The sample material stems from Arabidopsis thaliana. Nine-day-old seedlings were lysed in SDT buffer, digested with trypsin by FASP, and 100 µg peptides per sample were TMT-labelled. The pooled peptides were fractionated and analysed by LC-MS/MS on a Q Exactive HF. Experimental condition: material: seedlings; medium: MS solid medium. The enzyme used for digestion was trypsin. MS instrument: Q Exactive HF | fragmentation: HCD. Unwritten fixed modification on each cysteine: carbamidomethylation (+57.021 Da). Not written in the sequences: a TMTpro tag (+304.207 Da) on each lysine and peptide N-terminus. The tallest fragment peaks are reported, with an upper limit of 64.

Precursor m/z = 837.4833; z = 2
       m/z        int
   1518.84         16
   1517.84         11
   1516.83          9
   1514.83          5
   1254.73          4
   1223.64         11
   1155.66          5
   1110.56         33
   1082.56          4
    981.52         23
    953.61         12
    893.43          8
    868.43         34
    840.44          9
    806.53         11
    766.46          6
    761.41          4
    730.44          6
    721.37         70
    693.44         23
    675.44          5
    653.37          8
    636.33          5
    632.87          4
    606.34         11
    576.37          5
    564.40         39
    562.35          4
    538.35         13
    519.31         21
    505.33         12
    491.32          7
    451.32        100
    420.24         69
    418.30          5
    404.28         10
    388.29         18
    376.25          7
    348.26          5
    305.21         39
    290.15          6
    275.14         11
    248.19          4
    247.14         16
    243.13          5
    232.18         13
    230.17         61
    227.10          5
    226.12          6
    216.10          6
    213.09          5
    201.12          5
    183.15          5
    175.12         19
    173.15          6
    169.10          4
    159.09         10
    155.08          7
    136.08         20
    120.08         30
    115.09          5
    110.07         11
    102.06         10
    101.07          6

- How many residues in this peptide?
  9 amino acid residues.

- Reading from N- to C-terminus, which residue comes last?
  Lysine, i.e. K.

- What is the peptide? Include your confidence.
  DVSDFLEIK (0.99)

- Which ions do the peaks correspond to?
  102.06 is immonium E, 120.08 is immonium F, 243.13 is int(LE), 305.21 is tag ion, 420.24 is b1, 451.32 is y1, 491.32 is a2, 519.31 is b2, 564.40 is y2, 606.34 is b3, 675.44 is y3-H2O, 693.44 is y3, 721.37 is b4, 806.53 is y4, 840.44 is a5, 868.43 is b5, 981.52 is b6, 1082.56 is a7, 1110.56 is b7, 1155.66 is y7, 1223.64 is b8, 1254.73 is y8

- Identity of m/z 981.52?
  At m/z 981.52 the ion is b6, which denotes the first 6 residues (DVSDFL), charge 1+.

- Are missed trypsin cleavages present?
  Zero.

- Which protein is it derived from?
  Probable sucrose-phosphatase 2 (SPP2, Q9SJ66), residues 269 to 277 (shared; other genes: 1).

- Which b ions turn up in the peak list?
  b1, b2, b3, b4, b5, b6, b7 and b8.